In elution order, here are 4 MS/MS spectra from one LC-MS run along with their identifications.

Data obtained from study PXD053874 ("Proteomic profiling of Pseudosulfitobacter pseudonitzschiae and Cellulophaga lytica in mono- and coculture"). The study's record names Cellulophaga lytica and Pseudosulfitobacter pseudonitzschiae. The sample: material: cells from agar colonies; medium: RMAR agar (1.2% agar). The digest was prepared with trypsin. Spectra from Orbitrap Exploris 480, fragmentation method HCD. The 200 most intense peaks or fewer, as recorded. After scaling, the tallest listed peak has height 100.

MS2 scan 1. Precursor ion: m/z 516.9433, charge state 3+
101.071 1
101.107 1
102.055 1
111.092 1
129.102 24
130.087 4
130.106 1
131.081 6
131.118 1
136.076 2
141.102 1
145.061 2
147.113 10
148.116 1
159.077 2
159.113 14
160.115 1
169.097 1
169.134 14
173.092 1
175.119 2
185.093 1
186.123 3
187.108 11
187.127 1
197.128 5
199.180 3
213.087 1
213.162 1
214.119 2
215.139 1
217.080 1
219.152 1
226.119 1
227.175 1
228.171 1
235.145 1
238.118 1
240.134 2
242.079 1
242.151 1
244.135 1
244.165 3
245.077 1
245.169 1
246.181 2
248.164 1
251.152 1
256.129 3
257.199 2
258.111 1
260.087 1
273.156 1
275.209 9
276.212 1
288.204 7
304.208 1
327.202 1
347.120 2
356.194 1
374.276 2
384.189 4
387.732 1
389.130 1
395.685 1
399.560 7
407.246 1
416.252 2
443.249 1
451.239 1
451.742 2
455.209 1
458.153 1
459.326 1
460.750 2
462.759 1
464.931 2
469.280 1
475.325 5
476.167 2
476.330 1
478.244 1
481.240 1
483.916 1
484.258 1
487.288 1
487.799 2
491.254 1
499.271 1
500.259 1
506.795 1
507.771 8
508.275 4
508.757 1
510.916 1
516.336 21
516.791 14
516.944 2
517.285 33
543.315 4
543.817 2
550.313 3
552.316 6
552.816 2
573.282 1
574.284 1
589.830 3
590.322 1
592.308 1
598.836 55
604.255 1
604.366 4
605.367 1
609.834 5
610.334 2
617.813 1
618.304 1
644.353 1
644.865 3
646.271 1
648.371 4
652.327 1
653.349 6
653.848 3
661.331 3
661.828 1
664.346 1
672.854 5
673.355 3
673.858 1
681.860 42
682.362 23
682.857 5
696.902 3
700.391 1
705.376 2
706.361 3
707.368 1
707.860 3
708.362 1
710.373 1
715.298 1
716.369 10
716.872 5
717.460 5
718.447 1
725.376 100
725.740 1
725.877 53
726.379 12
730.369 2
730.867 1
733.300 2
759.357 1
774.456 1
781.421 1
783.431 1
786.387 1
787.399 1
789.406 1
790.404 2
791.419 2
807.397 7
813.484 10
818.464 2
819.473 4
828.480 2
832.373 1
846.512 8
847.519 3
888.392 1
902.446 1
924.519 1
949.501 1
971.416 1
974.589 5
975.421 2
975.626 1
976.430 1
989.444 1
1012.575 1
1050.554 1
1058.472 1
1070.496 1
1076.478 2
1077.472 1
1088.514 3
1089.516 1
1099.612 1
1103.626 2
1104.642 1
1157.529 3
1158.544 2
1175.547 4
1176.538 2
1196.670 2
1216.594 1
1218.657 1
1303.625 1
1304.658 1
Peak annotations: 147.113 is y_1+, 275.209 is y_2+, 374.276 is y_3+, 475.325 is y_4+, 604.366 is y_5+, 974.589 is y_8+, 487.799 is y_8++, 1103.626 is y_9+, 552.316 is y_9++, 1218.657 is y_10+, 609.834 is y_10++, 653.349 is y_11++, 681.860 is y_12++, 725.376 is y_13++, 187.108 is b_2+, 832.373 is b_8+, 1175.547 is b_11+, 129.102 is y_1-H2O+, 130.087 is y_1-NH3+, 257.199 is y_2-H2O+, 828.480 is y_7-H2O+, 543.315 is y_9-H2O++, 672.854 is y_12-H2O++, 716.369 is y_13-H2O++, 169.097 is b_2-H2O+, 226.119 is b_3-H2O+, 1157.529 is b_11-H2O+, 159.113 is a_2+, 516.944 is precursor+++, 145.061 is SG internal, 217.080 is DE-CO internal, 228.171 is VK internal, 242.079 is GSD-H2O internal, 245.077 is DE internal, 260.087 is GSD internal, 347.120 is SGSD internal, 389.130 is GSDE internal, 443.249 is LETV internal, 101.107 is imm K, 102.055 is imm E, 130.106 is y_1-H2O+ 13C, 148.116 is y_1+ 13C, 160.115 is a_2+ 13C, 276.212 is y_2+ 13C, 476.330 is y_4+ 13C, 543.817 is y_9-H2O++ 13C, 552.816 is y_9++ 13C, 605.367 is y_5+ 13C, 610.334 is y_10++ 13C, 653.848 is y_11++ 13C, 673.355 is y_12-H2O++ 13C, 673.858 is y_12-H2O++ 13C2, 682.362 is y_12++ 13C, 716.872 is y_13-H2O++ 13C, 725.877 is y_13++ 13C, 726.379 is y_13++ 13C2
Suggested sequence: VSGSDEKELETVKK [firm]
PTMs: none
Calculated monoisotopic mass: 1547.8043 Da
Precursor mass error: +2.5 ppm
Intensity explained: 51%
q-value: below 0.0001
Source protein: DUF2853 domain-containing protein (Celly_2687, F0RAE1)
Residues: 47-60
Neutral mass: 1547.808 Da

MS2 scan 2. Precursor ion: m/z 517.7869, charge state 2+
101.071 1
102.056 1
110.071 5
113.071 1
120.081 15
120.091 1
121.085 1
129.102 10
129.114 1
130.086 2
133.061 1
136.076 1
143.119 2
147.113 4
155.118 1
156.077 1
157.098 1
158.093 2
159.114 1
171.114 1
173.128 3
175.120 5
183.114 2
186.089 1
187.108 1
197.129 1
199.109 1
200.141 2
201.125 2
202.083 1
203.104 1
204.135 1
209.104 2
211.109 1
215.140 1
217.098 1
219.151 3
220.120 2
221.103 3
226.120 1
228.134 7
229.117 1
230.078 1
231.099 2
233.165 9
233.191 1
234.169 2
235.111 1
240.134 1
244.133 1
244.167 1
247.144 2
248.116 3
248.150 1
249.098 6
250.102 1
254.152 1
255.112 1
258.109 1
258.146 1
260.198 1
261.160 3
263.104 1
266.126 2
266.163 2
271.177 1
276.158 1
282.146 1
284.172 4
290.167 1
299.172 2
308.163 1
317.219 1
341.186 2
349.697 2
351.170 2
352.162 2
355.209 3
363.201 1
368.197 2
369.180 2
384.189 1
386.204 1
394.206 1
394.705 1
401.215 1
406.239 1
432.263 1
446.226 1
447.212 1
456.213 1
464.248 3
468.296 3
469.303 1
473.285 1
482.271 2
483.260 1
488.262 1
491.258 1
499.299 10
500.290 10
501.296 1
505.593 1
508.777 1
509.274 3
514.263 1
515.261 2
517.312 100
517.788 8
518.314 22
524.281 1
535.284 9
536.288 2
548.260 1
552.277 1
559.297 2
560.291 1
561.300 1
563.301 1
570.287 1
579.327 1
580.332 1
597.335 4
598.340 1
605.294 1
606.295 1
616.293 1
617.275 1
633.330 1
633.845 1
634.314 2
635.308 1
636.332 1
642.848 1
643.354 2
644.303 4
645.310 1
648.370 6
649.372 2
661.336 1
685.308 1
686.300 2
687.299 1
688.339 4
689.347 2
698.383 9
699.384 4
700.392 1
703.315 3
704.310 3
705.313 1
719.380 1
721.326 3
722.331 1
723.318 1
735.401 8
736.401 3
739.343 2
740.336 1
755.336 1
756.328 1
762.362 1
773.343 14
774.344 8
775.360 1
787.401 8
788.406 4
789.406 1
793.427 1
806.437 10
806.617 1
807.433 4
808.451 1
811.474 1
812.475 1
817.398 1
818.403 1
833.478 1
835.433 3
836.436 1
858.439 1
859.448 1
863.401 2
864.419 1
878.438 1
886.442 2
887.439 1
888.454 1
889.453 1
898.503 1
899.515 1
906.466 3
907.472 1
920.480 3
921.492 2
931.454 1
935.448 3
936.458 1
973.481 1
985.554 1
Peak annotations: 175.120 is y_1+, 363.201 is y_3+, 464.248 is y_4+, 535.284 is y_5+, 648.370 is y_6+, 735.401 is y_7+, 806.437 is y_8+, 920.480 is y_9+, 228.134 is b_2+, 299.172 is b_3+, 386.204 is b_4+, 158.093 is y_1-NH3+, 211.109 is b_2-NH3+, 282.146 is b_3-NH3+, 368.197 is b_4-H2O+, 369.180 is b_4-NH3+, 200.141 is a_2+, 271.177 is a_3+, 508.777 is precursor-NH3++, 129.114 is imm R, 536.288 is y_5+ 13C, 649.372 is y_6+ 13C, 736.401 is y_7+ 13C, 807.433 is y_8+ 13C, 921.492 is y_9+ 13C
Suggested sequence: LNASIATTSR at M+1 [good]
PTMs: none
Calculated monoisotopic mass: 1032.5564 Da
Intensity explained: 15%
Neutral mass: 1033.559 Da (M+1 peak)
Probable second peptide in the scan: FIEENPER/2 at m/z 517.25, with 261.160 is b_2+, 401.215 is y_3+, 515.261 is y_4+, 644.303 is y_5+, 773.343 is y_6+

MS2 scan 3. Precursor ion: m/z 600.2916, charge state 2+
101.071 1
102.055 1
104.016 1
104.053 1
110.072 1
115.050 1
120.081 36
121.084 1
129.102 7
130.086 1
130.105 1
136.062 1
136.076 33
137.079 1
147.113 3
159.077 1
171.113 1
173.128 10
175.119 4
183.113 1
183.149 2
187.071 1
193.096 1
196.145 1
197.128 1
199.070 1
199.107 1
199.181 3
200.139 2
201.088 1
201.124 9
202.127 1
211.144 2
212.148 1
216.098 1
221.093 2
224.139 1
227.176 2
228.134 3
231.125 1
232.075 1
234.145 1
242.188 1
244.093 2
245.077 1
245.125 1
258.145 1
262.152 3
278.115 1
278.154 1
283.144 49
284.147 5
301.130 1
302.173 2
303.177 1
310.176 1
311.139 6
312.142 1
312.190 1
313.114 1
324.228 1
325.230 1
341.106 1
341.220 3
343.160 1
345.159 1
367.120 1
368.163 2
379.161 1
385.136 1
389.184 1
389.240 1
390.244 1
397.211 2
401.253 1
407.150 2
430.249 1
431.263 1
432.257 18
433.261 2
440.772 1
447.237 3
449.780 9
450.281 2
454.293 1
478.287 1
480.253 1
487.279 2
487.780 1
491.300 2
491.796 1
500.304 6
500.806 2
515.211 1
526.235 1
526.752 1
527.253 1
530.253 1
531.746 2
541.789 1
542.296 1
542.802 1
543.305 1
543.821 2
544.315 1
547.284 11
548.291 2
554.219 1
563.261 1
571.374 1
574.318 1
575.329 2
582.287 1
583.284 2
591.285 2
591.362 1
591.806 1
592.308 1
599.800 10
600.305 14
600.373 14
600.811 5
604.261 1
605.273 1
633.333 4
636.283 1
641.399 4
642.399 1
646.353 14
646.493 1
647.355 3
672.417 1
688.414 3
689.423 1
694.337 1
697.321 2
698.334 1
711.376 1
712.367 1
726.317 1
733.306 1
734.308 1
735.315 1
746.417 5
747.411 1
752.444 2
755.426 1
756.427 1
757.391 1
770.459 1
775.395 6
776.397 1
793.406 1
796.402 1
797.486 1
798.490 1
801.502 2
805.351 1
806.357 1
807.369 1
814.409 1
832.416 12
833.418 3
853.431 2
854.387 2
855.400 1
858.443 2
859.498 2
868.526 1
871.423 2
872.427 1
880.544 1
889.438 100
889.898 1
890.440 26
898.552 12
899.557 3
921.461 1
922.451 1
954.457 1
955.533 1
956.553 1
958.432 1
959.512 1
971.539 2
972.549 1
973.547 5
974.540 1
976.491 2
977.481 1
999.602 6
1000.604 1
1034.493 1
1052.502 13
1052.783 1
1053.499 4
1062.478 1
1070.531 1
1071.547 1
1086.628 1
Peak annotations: 175.119 is y_1+, 262.152 is y_2+, 432.257 is y_4+, 547.284 is y_5+, 646.353 is y_6+, 775.395 is y_7+, 832.416 is y_8+, 889.438 is y_9+, 1052.502 is y_10+, 526.752 is y_10++, 311.139 is b_2+, 368.163 is b_3+, 554.219 is b_5+, 245.125 is y_2-NH3+, 530.253 is y_5-NH3+, 757.391 is y_7-H2O+, 814.409 is y_8-H2O+, 871.423 is y_9-H2O+, 1034.493 is y_10-H2O+, 283.144 is a_2+, 591.285 is precursor-H2O++, 115.050 is GG internal, 159.077 is GE-CO internal, 171.113 is GI internal, 173.128 is IS-CO internal, 183.113 is IS-H2O internal, 187.071 is GE internal, 193.096 is YG-CO internal, 201.124 is IS internal, 221.093 is YG internal, 244.093 is GGE internal, 258.145 is GIS internal, 278.115 is YGG internal, 343.160 is GGEV internal, 102.055 is imm E, 120.081 is imm F, 136.076 is imm Y, 121.084 is imm F 13C, 137.079 is imm Y 13C, 202.127 is IS internal 13C, 284.147 is a_2+ 13C, 312.142 is b_2+ 13C, 433.261 is y_4+ 13C, 527.253 is y_10++ 13C, 548.291 is y_5+ 13C, 647.355 is y_6+ 13C, 776.397 is y_7+ 13C, 833.418 is y_8+ 13C, 872.427 is y_9-H2O+ 13C, 890.440 is y_9+ 13C, 1053.499 is y_10+ 13C
Suggested sequence: FYGGEVDGISR [firm]
PTMs: none
Calculated monoisotopic mass: 1198.5619 Da
Precursor mass error: +5.7 ppm
Intensity explained: 62%
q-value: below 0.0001
Source protein: Peptidase M28 (Celly_2538, F0RIL1)
Residues: 249-259
Neutral mass: 1198.569 Da

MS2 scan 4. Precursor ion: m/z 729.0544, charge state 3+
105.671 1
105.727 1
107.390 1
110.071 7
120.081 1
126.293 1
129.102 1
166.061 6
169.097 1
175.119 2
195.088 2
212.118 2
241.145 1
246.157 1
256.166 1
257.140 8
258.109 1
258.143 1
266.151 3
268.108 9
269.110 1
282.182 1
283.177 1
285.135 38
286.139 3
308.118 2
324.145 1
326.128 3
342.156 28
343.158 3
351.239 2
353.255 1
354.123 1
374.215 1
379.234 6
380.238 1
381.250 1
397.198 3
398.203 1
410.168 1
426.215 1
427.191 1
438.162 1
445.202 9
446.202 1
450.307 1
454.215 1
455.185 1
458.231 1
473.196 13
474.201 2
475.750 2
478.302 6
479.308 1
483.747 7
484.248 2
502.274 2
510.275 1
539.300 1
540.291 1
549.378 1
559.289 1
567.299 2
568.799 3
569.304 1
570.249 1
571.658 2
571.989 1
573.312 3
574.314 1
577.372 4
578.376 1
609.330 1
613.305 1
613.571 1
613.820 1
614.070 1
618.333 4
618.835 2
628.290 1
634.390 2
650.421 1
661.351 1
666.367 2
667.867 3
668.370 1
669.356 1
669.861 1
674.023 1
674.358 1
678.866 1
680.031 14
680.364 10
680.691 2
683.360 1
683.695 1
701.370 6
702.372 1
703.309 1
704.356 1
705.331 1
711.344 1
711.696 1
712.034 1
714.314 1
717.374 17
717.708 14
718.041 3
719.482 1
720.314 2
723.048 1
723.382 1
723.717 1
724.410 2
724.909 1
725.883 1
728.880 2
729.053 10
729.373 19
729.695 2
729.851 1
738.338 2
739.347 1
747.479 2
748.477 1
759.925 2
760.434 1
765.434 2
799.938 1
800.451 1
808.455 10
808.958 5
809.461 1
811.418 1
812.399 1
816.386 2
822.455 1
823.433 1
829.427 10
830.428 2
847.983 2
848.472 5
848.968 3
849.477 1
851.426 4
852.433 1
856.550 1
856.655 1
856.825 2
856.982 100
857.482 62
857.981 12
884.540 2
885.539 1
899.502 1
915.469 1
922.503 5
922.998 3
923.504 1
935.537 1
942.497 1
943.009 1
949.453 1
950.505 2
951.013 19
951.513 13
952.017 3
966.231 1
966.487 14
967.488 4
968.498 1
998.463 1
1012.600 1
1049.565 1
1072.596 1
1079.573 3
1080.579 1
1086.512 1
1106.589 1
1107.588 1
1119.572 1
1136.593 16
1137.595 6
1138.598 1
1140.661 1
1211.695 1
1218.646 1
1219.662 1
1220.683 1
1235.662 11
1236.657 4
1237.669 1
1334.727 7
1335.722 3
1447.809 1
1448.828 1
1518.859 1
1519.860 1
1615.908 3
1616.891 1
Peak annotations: 175.119 is y_1+, 246.157 is y_2+, 374.215 is y_3+, 502.274 is y_4+, 573.312 is y_5+, 701.370 is y_6+, 829.427 is y_7+, 966.487 is y_8+, 483.747 is y_8++, 1079.573 is y_9+, 540.291 is y_9++, 1136.593 is y_10+, 568.799 is y_10++, 1235.662 is y_11+, 618.333 is y_11++, 1334.727 is y_12+, 667.867 is y_12++, 1447.809 is y_13+, 724.410 is y_13++, 1518.859 is y_14+, 759.925 is y_14++, 1615.908 is y_15+, 808.455 is y_15++, 856.982 is y_16++, 922.503 is y_17++, 951.013 is y_18++, 680.031 is y_19+++, 285.135 is b_2+, 342.156 is b_3+, 473.196 is b_4+, 570.249 is b_5+, 738.338 is b_7+, 851.426 is b_8+, 426.215 is b_8++, 475.750 is b_9++, 1049.565 is b_10+, 1106.589 is b_11+, 1219.662 is b_12+, 678.866 is b_13++, 812.399 is y_7-NH3+, 949.453 is y_8-NH3+, 1119.572 is y_10-NH3+, 1218.646 is y_11-NH3+, 799.938 is y_15-NH3++, 848.472 is y_16-NH3++, 942.497 is y_18-NH3++, 324.145 is b_3-H2O+, 455.185 is b_4-H2O+, 669.861 is b_13-H2O++, 257.140 is a_2+, 445.202 is a_4+, 823.433 is a_8+, 723.048 is precursor-H2O+++, 729.053 is precursor+++, 169.097 is PA internal, 195.088 is HG internal, 256.166 is VVG internal, 266.151 is PPA internal, 282.182 is PAI internal, 326.128 is HGM internal, 379.234 is PPAI internal, 381.250 is PAIV internal, 478.302 is PPAIV internal, 577.372 is PPAIVV internal, 110.071 is imm H, 120.081 is imm F, 258.143 is a_2+ 13C, 286.139 is b_2+ 13C, 343.158 is b_3+ 13C, 380.238 is PPAI internal 13C, 446.202 is a_4+ 13C, 474.201 is b_4+ 13C, 479.308 is PPAIV internal 13C, 484.248 is y_8++ 13C, 569.304 is y_10++ 13C, 574.314 is y_5+ 13C, 578.376 is PPAIVV internal 13C, 618.835 is y_11++ 13C, 668.370 is y_12++ 13C, 680.364 is y_19+++ 13C, 702.372 is y_6+ 13C, 723.382 is precursor-H2O+++ 13C, 723.717 is precursor-H2O+++ 13C2, 724.909 is y_13++ 13C, 739.347 is b_7+ 13C, 760.434 is y_14++ 13C, 808.958 is y_15++ 13C, 809.461 is y_15++ 13C2, 830.428 is y_7+ 13C, 848.968 is y_16-NH3++ 13C, 849.477 is y_16-NH3++ 13C2, 852.433 is b_8+ 13C, 857.482 is y_16++ 13C, 857.981 is y_16++ 13C2, 922.998 is y_17++ 13C, 923.504 is y_17++ 13C2, 951.513 is y_18++ 13C, 952.017 is y_18++ 13C2, 967.488 is y_8+ 13C, 968.498 is y_8+ 13C2, 1080.579 is y_9+ 13C, 1107.588 is b_11+ 13C, 1137.595 is y_10+ 13C, 1138.598 is y_10+ 13C2, 1236.657 is y_11+ 13C, 1237.669 is y_11+ 13C2, 1335.722 is y_12+ 13C, 1519.860 is y_14+ 13C
Suggested sequence: FHGMPPAIVVGIHQQAQQAR [firm]
PTMs: none
Calculated monoisotopic mass: 2184.1375 Da
Precursor mass error: +1.8 ppm
Intensity explained: 79%
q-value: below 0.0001
Source protein: Hydrolase of the alpha/beta superfamily protein (Celly_1054, F0RES8)
Residues: 75-94
Neutral mass: 2184.141 Da